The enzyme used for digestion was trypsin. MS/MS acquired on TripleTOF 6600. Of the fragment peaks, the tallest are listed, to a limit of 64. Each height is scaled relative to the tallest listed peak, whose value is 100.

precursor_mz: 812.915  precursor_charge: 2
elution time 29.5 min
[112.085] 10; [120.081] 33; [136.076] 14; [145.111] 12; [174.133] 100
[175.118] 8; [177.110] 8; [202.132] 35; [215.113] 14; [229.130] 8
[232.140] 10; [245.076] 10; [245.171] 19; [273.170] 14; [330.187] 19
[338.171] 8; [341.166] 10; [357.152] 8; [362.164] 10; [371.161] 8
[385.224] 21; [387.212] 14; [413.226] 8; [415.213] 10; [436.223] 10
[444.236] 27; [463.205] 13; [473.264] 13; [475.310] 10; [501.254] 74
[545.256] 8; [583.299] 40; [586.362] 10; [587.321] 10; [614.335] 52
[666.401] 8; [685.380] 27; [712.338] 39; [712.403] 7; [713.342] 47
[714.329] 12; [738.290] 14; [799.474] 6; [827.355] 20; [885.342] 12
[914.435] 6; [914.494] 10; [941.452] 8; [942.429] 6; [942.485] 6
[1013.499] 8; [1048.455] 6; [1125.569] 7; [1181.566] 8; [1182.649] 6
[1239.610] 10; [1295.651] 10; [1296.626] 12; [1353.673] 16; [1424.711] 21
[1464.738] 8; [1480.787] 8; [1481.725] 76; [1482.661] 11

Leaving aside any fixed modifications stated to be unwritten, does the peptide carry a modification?
Yes; an iTRAQ 4-plex tag on the N-terminus.

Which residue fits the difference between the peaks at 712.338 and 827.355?
The spacing of 115.017 matches aspartate (D), whose residue mass is 115.027.

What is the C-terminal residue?
Residue: arginine (R).

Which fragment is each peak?
112.09: immonium R-NH3; 120.08: immonium F; 145.11: intact tag; 174.13: a1; 175.12: y1; 202.13: b1; 215.11: y2-NH3; 232.14: y2; 245.08: internal-DE; 245.17: a2; 273.17: b2; 330.19: b3; 387.21: b4; 436.22: y4; 444.24: b5; 473.26: a6; 501.25: b6; 583.30: y5; 614.34: b7; 685.38: b8; 712.34: y6; 827.36: y7; 1181.57: y11; 1295.65: y13

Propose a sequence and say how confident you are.
(itraq4)-GAGGGGLALDEFGFGR
Confidence: very high, 99%
Other possibilities: none

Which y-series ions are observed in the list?
y1, y2, y4, y5, y6, y7, y11 and y13.

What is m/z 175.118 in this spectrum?
Identity of m/z 175.118: y1 - the last residue (R), charge 1+.